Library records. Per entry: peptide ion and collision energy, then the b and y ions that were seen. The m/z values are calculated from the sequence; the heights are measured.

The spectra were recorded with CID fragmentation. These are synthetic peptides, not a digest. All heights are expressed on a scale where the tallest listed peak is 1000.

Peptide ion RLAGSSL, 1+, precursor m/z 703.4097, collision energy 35
219.1339[20] y2 / 270.1924[250] b2 / 306.1660[20] y3 / 341.2296[80] b3 / 363.1874[30] y4 / 398.2510[250] b4 / 434.2245[60] y5 / 485.2831[340] b5 / 547.3086[310] y6 / 572.3151[1000] b6

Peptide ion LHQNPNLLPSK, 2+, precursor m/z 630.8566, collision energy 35
234.1448[140] y2 / 251.1503[490] b2 / 331.1976[650] y3 / 352.6774[30] b6++ / 379.2088[250] b3 / 409.2194[30] b7++ / 441.7558[30] y8++ / 444.2816[160] y4 / 465.7614[50] b8++ / 493.2518[160] b4 /
505.7851[20] y9++ / 514.2878[40] b9++ / 557.3657[110] y5 / 557.8038[60] b10++ / 574.3146[570] y10++ / 590.3045[130] b5 / 671.4086[50] y6 / 704.3475[90] b6 / 768.4614[350] y7 / 817.4315[180] b7 /
882.5043[510] y8 / 930.5156[1000] b8 / 1010.5629[970] y9 / 1027.5684[10] b9 / 1114.6003[40] b10

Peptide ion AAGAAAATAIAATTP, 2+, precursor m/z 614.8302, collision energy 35
217.1183[263] y2 / 271.1401[53] b4 / 318.1660[105] y3 / 342.1772[105] b5 / 389.2031[53] y4 / 413.2143[158] b6 / 460.2402[421] y5 / 484.2514[316] b7 / 573.3243[211] y6 / 585.2991[316] b8 /
644.3614[105] y7 / 656.3362[211] b9 / 745.4091[158] y8 / 769.4203[790] b10 / 816.4462[105] y9 / 840.4574[316] b11 / 911.4945[368] b12 / 1012.5422[684] b13 / 1113.5898[1000] b14

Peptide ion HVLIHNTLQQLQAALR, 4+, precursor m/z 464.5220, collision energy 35
175.1190[11] y1 / 215.6423[22] y4++ / 279.6715[67] y5++ / 288.2030[34] y2 / 336.2136[90] y6++ / 352.8698[101] b9+++ / 359.2401[180] y3 / 395.5560[629] b10+++ / 400.2429[34] y7++ / 408.2298[45] b7++ /
430.2773[528] y4 / 433.2507[955] b11+++ / 475.9369[247] b12+++ / 499.6159[405] b13+++ / 523.2950[45] b14+++ / 528.8011[337] b9++ / 558.3358[832] y5 / 560.9896[11] b15+++ / 592.8304[1000] b10++ / 649.3724[225] b11++ /
671.4199[56] y6 / 713.4017[90] b12++ / 714.4045[22] b6 / 748.9202[22] b13++

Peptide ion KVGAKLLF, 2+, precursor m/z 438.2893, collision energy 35
166.0863[180] y1 / 228.1707[120] b2 / 279.1703[140] y2 / 285.1921[30] b3 / 299.2078[30] b6++ / 324.7076[10] y6++ / 356.2292[440] b4 / 374.2418[20] y7++ / 392.2544[30] y3 / 484.3242[190] b5 /
520.3494[60] y4 / 591.3865[30] y5 / 597.4083[160] b6 / 648.4079[1000] y6 / 710.4923[300] b7 / 747.4763[820] y7

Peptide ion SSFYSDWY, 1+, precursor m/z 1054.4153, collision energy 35
322.1397[10] b3 / 368.1605[20] y2 / 485.2031[50] b4 / 570.2195[40] y4 / 572.2351[30] b5 / 687.2620[190] b6 / 733.2828[80] y5 / 873.3414[1000] b7 / 880.3512[80] y6

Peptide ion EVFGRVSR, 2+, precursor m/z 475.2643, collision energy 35
175.1190[160] y1 / 229.1183[80] b2 / 259.1639[10] y4++ / 262.1510[90] y2 / 287.6746[40] y5++ / 344.6925[100] b6++ / 361.2194[320] y3 / 410.7430[1000] y7++ / 517.3205[20] y4 / 574.3420[30] y5 /
589.3093[50] b5 / 688.3777[30] b6 / 721.4104[70] y6 / 775.4097[140] b7 / 820.4788[20] y7

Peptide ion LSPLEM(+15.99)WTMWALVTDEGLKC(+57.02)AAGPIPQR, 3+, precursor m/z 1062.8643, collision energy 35
667.3886[111] y6 / 756.3854[111] y14++ / 856.4434[222] y16++ / 912.9855[222] y17++ / 969.4935[111] y9 / 1041.5437[889] y19++ / 1107.0640[333] y20++ / 1157.5878[778] y21++ / 1250.6274[667] y22++ / 1291.5850[111] b10 /
1324.1451[1000] y23++ / 1388.6664[556] y24++ / 1445.2085[222] y25++

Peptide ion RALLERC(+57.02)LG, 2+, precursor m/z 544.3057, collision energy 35
189.1234[40] y2 / 228.1455[80] b2 / 341.2296[160] b3 / 349.1540[120] y3 / 370.2323[880] b6++ / 450.2476[520] b7++ / 454.3136[400] b4 / 505.2551[880] y4 / 506.7897[520] b8++ / 583.3562[1000] b5 /
634.2977[160] y5 / 739.4573[80] b6 / 747.3818[240] y6 / 860.4658[440] y7 / 931.5030[560] y8

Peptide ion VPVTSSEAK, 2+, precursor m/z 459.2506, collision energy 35
147.1128[52] y1 / 197.1284[104] b2 / 217.6159[21] y4++ / 218.1499[125] y2 / 261.1319[10] y5++ / 296.1969[62] b3 / 311.6558[52] y6++ / 347.1925[21] y3 / 361.1900[73] y7++ / 397.2445[83] b4 /
409.7163[1000] y8++ / 434.2245[73] y4 / 484.2766[31] b5 / 521.2566[104] y5 / 571.3086[42] b6 / 622.3043[219] y6 / 700.3512[115] b7 / 721.3727[281] y7 / 771.3883[52] b8 / 818.4254[115] y8

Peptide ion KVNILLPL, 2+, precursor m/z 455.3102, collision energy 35
228.1707[10] b2 / 229.1547[820] y2 / 341.2365[10] b6++ / 342.2387[150] y3 / 389.7629[110] b7++ / 568.3817[160] b5 / 681.4658[1000] b6 / 682.4498[360] y6

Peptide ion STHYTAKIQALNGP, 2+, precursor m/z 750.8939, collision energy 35
287.1350[75] y3 / 326.1459[100] b3 / 400.2191[38] y4 / 456.2691[62] y9++ / 471.2562[88] y5 / 489.2092[200] b4 / 506.7929[50] y10++ / 515.7695[88] b9++ / 551.2880[62] b10++ / 588.3246[50] y11++ /
590.2569[250] b5 / 599.3148[363] y6 / 607.8300[200] b11++ / 656.8541[750] y12++ / 661.2940[238] b6 / 664.8515[750] b12++ / 693.3622[1000] b13++ / 707.3779[150] y13++ / 712.3988[262] y7 / 789.3890[175] b7 /
840.4938[350] y8 / 902.4730[213] b8 / 911.5309[337] y9 / 1012.5786[350] y10 / 1030.5316[387] b9 / 1101.5687[200] b10 / 1175.6418[213] y11 / 1214.6528[363] b11 / 1312.7008[25] y12 / 1328.6957[25] b12

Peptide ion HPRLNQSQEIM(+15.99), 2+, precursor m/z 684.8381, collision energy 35
235.1190[110] b2 / 279.1373[80] y2 / 391.2201[10] b3 / 408.1799[60] y3 / 417.2225[20] b7++ / 481.2518[40] b8++ / 504.3041[30] b4 / 536.2385[70] y4 / 545.7731[610] b9++ / 567.7822[20] y9++ /
602.3151[1000] b10++ / 616.3086[410] y10++ / 618.3470[60] b5 / 623.2705[50] y5 / 746.4056[90] b6 / 833.4377[30] b7 / 961.4962[120] b8 / 978.4561[40] y8 / 1090.5388[100] b9 / 1134.5571[140] y9 /
1203.6229[80] b10 / 1231.6100[110] y10